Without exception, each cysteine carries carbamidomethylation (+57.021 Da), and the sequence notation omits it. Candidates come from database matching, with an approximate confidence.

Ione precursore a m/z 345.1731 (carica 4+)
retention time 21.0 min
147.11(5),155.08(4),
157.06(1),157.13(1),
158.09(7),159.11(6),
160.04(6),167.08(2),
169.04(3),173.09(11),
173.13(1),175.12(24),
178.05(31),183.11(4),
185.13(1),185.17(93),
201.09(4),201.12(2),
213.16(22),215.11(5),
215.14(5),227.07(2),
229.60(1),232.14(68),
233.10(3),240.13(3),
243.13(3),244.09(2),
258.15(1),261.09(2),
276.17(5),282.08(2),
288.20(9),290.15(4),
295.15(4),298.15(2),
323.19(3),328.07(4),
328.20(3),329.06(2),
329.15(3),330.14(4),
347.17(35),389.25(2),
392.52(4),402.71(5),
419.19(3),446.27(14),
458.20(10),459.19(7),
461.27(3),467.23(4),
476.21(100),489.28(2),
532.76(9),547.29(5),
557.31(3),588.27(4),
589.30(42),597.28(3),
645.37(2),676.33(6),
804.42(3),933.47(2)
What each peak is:
ion	m/z
y1	175.12
y2	290.15
y3	419.19
y4	547.29
y5	676.33
y6	804.42
y6^2	402.71
y7	933.47
y7^2	467.23
y8^2	532.76
y9^2	597.28
b2	185.13
y1-17	158.09
y9-18^2	588.27
a2	157.13
Best match: IAEMEKEKEDR
How sure: highly likely
Formula: C56H96N16O22S | Monoisotopic mass: 1376.6606 Da | Error: +2.0 ppm | Matched intensity: 13% | From protein: K Homology domain-containing protein (A0A8R2QUL6) | Location: 1015-1025 | Species: Bombyx mori | Order taken from the database: I1-A2

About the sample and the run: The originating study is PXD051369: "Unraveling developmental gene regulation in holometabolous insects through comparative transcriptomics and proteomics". Taxon: Bombyx mori. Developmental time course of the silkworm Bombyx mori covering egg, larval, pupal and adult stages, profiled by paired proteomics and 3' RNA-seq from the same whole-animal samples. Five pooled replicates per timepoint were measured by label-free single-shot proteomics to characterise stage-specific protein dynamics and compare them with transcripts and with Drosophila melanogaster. The sample: material: whole animal; time: pupa, day 3 post-pupation; stage: pupa. The peptides come from proteins digested with trypsin. The instrument in this experiment was Orbitrap Exploris 480; ions were fragmented by HCD.